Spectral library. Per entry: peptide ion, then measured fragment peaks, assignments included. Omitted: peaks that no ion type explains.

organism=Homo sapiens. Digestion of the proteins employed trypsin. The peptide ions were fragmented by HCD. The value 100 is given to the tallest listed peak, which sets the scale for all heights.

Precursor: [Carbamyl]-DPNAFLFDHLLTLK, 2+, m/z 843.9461
	120.081, 20 immonium F
	129.102, 18 y1-H2O
	130.086, 18 y1-NH3
	147.113, 37 y1
	256.093, 9 b2
	260.196, 22 y2
	283.140, 100 internal PNA
	353.109, 25 b3-NH3
	361.244, 23 y3
	366.177, 11 internal DHL
	370.135, 31 b3
	400.160, 14 internal FDH
	413.181, 12 a4
	424.146, 13 b4-NH3
	430.208, 30 internal PNAF
	441.172, 35 b4
	474.329, 27 y4
	513.245, 31 internal LFDH
	543.294, 10 internal PNAFL
	587.412, 16 y5
	724.471, 41 y6
	764.930, 10 y13^2+
	839.499, 19 y7
	986.567, 58 y8
	1099.650, 50 y9
	1246.716, 32 y10
	1317.760, 24 y11
	1431.798, 14 y12
Certainty: firm, 99%

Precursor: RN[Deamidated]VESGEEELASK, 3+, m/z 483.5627
	102.055, 94 immonium E
	129.102, 100 y1-H2O
	130.086, 59 y1-NH3
	147.112, 83 y1
	234.144, 35 y2
	272.135, 48 b2
	294.145, 19 b5^2+
	305.182, 27 y3
	371.200, 38 b3
	418.262, 15 y4
	500.243, 40 b4
	547.302, 18 y5
	569.268, 12 b5-H2O
	644.295, 33 b6
	676.347, 54 y6
	773.332, 24 b7
Certainty: good, 90%

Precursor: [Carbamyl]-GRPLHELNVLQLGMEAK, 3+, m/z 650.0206
	129.102, 12 y1-H2O
	130.086, 6 y1-NH3
	147.113, 14 y1
	200.139, 5 y2-H2O
	218.150, 22 y2
	228.134, 5 internal LN
	242.150, 8 internal LQ
	257.136, 10 b2
	302.669, 45 b5^2+
	318.112, 6 internal GME
	329.182, 9 y3-H2O
	347.193, 8 y3
	367.191, 84 b6^2+
	423.733, 35 b7^2+
	439.278, 7 a4
	467.275, 26 b4
	471.749, 7 b8-H2O^2+
	472.240, 6 b8-NH3^2+
	478.235, 6 y4
	480.754, 100 b8^2+
	530.289, 38 b9^2+
	535.255, 28 y5
	576.339, 5 a5
	586.831, 9 b10^2+
	604.332, 29 b5
	648.339, 23 y6
	705.377, 5 a6
	733.375, 18 b6
	758.388, 6 y7-H2O
	759.370, 15 y7-NH3
	776.397, 16 y7
	846.458, 5 b7
	889.481, 26 y8
	960.501, 12 b8
	988.549, 6 y9
	1031.572, 7 a9
	1059.571, 6 b9
	1102.591, 7 y10
Certainty: firm, 99%